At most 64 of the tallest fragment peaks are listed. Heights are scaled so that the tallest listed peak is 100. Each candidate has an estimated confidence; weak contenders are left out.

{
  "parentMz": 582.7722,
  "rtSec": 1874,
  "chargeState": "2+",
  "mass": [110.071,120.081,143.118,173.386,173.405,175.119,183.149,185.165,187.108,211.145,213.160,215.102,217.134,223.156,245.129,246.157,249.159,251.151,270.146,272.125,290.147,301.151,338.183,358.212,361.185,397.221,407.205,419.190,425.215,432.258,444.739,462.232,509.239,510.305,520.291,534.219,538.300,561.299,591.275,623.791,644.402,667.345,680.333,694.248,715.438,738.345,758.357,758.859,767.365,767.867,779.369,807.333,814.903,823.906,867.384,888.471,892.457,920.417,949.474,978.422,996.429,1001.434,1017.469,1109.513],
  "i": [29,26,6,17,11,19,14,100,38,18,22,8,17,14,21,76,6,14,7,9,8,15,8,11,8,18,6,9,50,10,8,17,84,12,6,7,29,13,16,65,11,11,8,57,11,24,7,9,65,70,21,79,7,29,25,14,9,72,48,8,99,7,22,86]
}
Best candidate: FPLLC(+57.02)DEDR
Probability: 99%
PTMs: carbamidomethylation on C5 | Formula: C50H77N13O17S | Theoretical neutral mass: 1163.5281 Da | Precursor mass error: +1.5 ppm | Explained intensity: 26% | Cleavages seen: 8 of 8 | Neutral mass: 1163.530 Da
Peak annotations: {"imm. F": 120.081, "y1+": 175.119, "a2+": 217.134, "b2+": 245.129, "y2+": 290.147, "b3+": 358.212, "y3+": 419.190, "y8++": 509.239, "y4+": 534.219, "y5+": 694.248, "y6+": 807.333, "y7+": 920.417, "y8+": 1017.469}

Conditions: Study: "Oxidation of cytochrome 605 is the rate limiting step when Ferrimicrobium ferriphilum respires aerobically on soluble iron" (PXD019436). Taxonomy: Ferrimicrobium acidiphilum DSM 19497. The sample: run type: fraction series; strain: DSM 19497; material: cells; fraction: basic reverse phase fraction 08. Protein digestion was performed with trypsin. MS2 spectra: HCD, acquired on Orbitrap Fusion.